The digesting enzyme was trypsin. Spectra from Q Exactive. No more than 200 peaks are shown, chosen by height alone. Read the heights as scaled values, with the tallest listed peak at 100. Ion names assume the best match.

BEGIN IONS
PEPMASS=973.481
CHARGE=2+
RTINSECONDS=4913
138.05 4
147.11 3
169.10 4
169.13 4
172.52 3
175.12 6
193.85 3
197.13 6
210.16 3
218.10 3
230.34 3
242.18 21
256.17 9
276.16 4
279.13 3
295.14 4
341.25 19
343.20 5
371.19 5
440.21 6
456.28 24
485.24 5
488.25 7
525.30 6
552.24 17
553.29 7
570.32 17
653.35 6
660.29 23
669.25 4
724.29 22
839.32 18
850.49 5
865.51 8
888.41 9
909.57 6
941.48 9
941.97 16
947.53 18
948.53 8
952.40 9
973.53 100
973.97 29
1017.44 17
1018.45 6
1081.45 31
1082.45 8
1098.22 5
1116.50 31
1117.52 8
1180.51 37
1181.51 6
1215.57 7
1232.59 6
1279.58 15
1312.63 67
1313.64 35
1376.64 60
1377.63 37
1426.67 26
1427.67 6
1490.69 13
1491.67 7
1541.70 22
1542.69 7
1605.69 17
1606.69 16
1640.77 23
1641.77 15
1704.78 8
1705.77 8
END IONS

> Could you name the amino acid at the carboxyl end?
Arginine (R)

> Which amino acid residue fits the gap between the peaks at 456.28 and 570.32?
The interval measures 114.04 and matches asparagine (N), residue mass 114.04.

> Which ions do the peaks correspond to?
175.12 = y1, 276.16 = y2, 552.24 = y4, 724.29 = y6, 839.32 = y7, 952.40 = y8, 1081.45 = y9, 1180.51 = y10, 1279.58 = y11, 1376.64 = y12, 1490.69 = y13, 1605.69 = y14, 1704.78 = y15, 242.18 = b2, 341.25 = b3, 456.28 = b4, 570.32 = b5, 865.51 = b8, 488.25 = y4-CH4SO, 660.29 = y6-CH4SO, 888.41 = y8-CH4SO, 1017.44 = y9-CH4SO, 1312.63 = y12-CH4SO, 1426.67 = y13-CH4SO, 1541.70 = y14-CH4SO, 1640.77 = y15-CH4SO, 553.29 = b5-NH3, 941.48 = prec-CH4SO^2+, 169.13 = PV-CO internal, 197.13 = PV internal, 343.20 = KVD internal, 653.35 = PVVELD internal, 941.97 = prec-CH4SO^2+ isotope, 1018.45 = y9-CH4SO isotope, 1082.45 = y9 isotope, 1181.51 = y10 isotope, 1313.64 = y12-CH4SO isotope, 1377.63 = y12 isotope, 1427.67 = y13-CH4SO isotope, 1542.69 = y14-CH4SO isotope, 1606.69 = y14 isotope, 1641.77 = y15-CH4SO isotope

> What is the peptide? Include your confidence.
{"IKVDNPVVELDGDEM[+15.9949]TR": 0.99}

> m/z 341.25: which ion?
For m/z 341.25, the assignment is b3: the first 3 residues (IKV), charge 1+.

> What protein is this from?
Isocitrate dehydrogenase [NADP] (MEDL_67662, A0A8S3VHW6), residues 42 to 58.